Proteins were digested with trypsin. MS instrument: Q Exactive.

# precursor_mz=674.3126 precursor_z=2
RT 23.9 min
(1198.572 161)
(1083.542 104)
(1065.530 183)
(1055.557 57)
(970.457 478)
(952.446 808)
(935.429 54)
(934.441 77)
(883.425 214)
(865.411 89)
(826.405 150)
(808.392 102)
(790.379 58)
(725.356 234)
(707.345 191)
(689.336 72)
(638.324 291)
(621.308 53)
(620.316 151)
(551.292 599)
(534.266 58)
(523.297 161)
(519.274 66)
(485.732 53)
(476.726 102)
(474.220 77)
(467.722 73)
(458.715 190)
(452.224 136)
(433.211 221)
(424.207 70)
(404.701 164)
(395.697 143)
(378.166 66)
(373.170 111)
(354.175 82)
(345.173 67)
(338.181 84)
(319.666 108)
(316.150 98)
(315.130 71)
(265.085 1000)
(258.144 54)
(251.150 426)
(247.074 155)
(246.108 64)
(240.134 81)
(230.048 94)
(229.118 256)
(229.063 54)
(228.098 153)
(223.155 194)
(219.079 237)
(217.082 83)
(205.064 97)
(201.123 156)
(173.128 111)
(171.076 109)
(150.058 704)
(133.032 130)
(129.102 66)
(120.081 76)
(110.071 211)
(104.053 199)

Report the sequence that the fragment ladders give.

The neutral mass of the precursor (m/z 674.3126, 2+) is 1346.611 Da.

y series read C-terminus first; origin at water plus a proton (19.018):
y1 150.058: +131.040 = M
y2 265.085: +115.027 = D
y3 378.166: +113.081 = L/I
Gap between the last y ion and the whole peptide (MH+): 969.45 = a stretch of undetermined residues

b-ion ladder, read starting at the N-terminus, from a single proton (1.007):
b2 251.150: +250.143 = a gap that may be H + L/I (this step gives no order)
b3 338.181: +87.031 = S
b4 452.224: +114.043 = N
b5 551.292: +99.068 = V
b6 638.324: +87.032 = S
b7 725.356: +87.032 = S
b8 826.405: +101.049 = T
b9 883.425: +57.020 = G
b10 970.457: +87.032 = S
b11 1083.542: +113.085 = L/I
b12 1198.572: +115.030 = D
From the last b ion to the whole peptide (MH+, less water): 131.04 = M

Putting the steps together: {250.143}SNVSSTGSLDM. This is not a full sequence. Any L could be I.

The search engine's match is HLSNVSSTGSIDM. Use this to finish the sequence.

Gap 250.143 -> HL (250.143)
Calculated mass 1346.614 Da; observed 1346.611 Da.

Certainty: 99%
Ions assigned:
104.053,Imm-M
110.071,Imm-H
150.058,y1
173.128,int. LS-CO
201.123,int. LS
223.155,a2
228.098,int. STG-H2O
229.118,int. ID
240.134,int. GSI-H2O
246.108,int. STG
247.074,y2-H2O
251.150,b2
258.144,int. GSI
265.085,y2
316.150,int. SID
319.666,b6++
338.181,b3
354.175,b7-H2O++
373.170,int. GSID
378.166,y3
404.701,b8-H2O++
433.211,b9-H2O++
452.224,b4
476.726,b10-H2O++
485.732,b10++
523.297,a5
534.266,b5-NH3
551.292,b5
620.316,b6-H2O
638.324,b6
707.345,b7-H2O
725.356,b7
808.392,b8-H2O
826.405,b8
865.411,b9-H2O
883.425,b9
952.446,b10-H2O
970.457,b10
1065.530,b11-H2O
1083.542,b11
1198.572,b12